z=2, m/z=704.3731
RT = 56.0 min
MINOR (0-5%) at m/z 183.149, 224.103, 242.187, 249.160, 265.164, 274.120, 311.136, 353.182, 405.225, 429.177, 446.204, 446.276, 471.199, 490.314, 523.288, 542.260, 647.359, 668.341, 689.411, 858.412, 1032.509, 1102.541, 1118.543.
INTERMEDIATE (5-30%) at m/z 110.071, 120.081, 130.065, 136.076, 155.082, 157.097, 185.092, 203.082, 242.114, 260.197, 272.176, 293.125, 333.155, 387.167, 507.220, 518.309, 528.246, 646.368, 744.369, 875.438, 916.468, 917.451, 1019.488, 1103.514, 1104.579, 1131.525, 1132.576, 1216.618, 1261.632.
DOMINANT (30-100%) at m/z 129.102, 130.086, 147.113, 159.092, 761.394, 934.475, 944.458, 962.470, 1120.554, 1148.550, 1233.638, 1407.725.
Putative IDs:
1. RTFLQDNSWIK, 99%
Precursor error: +0.7 ppm; Intensity explained: 73%; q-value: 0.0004; From protein: Sciellin (SCEL, O95171); Residues whose order the peaks leave open: R1-F3
Ion assignments: 120.081 Imm-F | 129.102 y1-H2O | 130.086 y1-NH3 | 147.113 y1 | 159.092 Imm-W | 242.187 y2-H2O | 260.197 y2 | 274.120 internal-SW | 405.225 b3 | 446.276 y3 | 490.314 a4 | 518.309 b4 | 646.368 b5 | 744.369 b6-NH3 | 761.394 b6 | 858.412 b7-NH3 | 875.438 b7 | 934.475 a8 | 944.458 b8-H2O | 962.470 b8 | 1120.554 a9 | 1131.525 b9-NH3 | 1132.576 y9-H2O | 1148.550 b9 | 1233.638 y10-H2O | 1261.632 b10

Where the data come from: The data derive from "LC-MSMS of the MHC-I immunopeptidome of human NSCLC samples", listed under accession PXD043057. organism=Homo sapiens. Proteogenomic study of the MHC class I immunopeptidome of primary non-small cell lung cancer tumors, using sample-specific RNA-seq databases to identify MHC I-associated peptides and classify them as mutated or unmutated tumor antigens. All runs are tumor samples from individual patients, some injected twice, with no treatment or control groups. Experimental condition: material: lung tumor tissue; clinical group: non-small cell lung carcinoma; extract: MHC class I immunoprecipitation (W6/32), eluted peptides. The experiment did not involve protease digestion of the sample. Instrument for these spectra: orbitrap.